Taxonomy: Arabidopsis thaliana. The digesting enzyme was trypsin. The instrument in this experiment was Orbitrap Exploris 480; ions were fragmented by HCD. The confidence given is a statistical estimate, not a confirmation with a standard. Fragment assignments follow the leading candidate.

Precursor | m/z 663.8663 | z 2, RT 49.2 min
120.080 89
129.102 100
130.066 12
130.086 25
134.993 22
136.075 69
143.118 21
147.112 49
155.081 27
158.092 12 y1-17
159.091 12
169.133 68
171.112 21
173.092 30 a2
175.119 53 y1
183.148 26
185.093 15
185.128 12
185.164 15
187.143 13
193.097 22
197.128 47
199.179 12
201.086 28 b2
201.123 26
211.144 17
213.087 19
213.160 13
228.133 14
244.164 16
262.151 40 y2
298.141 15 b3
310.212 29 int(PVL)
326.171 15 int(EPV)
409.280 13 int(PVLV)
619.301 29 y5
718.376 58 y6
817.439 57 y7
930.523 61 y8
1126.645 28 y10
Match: AEPVLVVLEDSR (confident)
Modifications: none
Formula: C58H99N15O20
Precursor error: -0.8 ppm
Bond coverage: 8 of 11
Observed mass: 1325.718 Da
Order taken from the database: A1-E2, L8-D10